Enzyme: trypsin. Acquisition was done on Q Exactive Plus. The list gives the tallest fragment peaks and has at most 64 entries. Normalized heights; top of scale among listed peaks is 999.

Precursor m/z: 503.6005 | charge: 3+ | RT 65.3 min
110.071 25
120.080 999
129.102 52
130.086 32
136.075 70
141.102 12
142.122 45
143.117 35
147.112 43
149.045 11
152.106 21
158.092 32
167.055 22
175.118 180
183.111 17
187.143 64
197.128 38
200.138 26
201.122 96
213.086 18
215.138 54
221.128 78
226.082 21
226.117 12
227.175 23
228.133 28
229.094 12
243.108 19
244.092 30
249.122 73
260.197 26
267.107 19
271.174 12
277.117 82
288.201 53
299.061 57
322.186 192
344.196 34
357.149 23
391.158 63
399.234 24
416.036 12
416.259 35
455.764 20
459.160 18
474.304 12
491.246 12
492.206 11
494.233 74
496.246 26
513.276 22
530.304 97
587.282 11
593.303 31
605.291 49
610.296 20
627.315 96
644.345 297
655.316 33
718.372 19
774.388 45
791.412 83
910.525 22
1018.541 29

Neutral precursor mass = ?
M = (m/z − 1.00728) × 3 = 1507.780 Da.

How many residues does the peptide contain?
12 amino acid residues.

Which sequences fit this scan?
LTFENLFNNQIR, 99%

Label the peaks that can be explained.
120.080: immonium F
158.092: y1-NH3
175.118: y1
187.143: a2
197.128: b2-H2O
200.138: int. NL-CO
215.138: b2
221.128: int. TF-CO
226.082: int. EN-H2O
228.133: int. NL
229.094: int. NN
243.108: int. NQ
244.092: int. EN
249.122: int. TF
271.174: y2-NH3
277.117: int. FE
288.201: y2
344.196: b3-H2O
357.149: int. NNQ
391.158: int. FEN
399.234: y3-NH3
416.259: y3
491.246: b4
492.206: int. TFEN
513.276: y4-NH3
530.304: y4
587.282: b5-H2O
605.291: b5
627.315: y5-NH3
644.345: y5
718.372: b6
774.388: y6-NH3
791.412: y6
1018.541: y8

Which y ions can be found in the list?
y1, y2, y3, y4, y5, y6 and y8.

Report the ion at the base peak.
The identity of the m/z 120.080 peak is immonium F: the immonium ion of phenylalanine.

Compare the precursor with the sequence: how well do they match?
A theoretical m/z of 503.6001 puts the error at +0.9 ppm.

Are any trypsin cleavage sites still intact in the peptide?
No, none.